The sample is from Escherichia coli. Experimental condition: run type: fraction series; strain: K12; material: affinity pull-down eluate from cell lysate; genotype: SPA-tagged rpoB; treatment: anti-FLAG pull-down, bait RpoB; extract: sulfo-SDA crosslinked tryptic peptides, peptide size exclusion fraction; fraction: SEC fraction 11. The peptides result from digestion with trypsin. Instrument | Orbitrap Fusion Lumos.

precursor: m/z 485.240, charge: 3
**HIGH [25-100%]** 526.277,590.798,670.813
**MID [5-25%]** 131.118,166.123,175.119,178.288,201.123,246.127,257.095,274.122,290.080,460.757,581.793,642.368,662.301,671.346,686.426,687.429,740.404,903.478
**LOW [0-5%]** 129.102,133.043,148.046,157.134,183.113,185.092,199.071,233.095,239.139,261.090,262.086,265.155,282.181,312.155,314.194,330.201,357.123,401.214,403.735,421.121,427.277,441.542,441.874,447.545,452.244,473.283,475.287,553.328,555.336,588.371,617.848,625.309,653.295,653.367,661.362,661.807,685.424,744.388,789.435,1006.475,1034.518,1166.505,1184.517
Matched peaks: 175.119 -> y1+ +R | 330.201 -> y5++ | 403.735 -> y6++ +F | 460.757 -> y7++ +N | 526.277 -> y8++ +M | 590.798 -> y9++ +E | 670.813 -> y10++ +C[Carbamidomethyl] | 447.545 -> y10+++ | 274.122 -> b2+ +LC[Carbamidomethyl] | 314.194 -> y2-NH3+ | 427.277 -> y3-NH3+ | 555.336 -> y4-NH3+ | 642.368 -> y5-NH3+ | 789.435 -> y6-NH3+ | 903.478 -> y7-NH3+ | 452.244 -> y7-NH3++ | 1034.518 -> y8-NH3+ | 581.793 -> y9-H2O++ | 661.807 -> y10-H2O++ | 662.301 -> y10-NH3++ | 246.127 -> a2+ | 233.095 -> int EM-CO | 261.090 -> int EM | 262.086 -> int C[Carbamidomethyl]E-CO | 290.080 -> int C[Carbamidomethyl]E | 421.121 -> int C[Carbamidomethyl]EM | 133.043 -> imm C(cam)
Proposed peptide: LC[Carbamidomethyl]EMNFSQLRR (99%)
Intensity explained: 70%
Protein match: Uncharacterized protein YqiB (yqiB, P0ADU9)
Residues: 14-24
Measured neutral mass: 1452.698 Da
Stretches of unproven order: S7-R10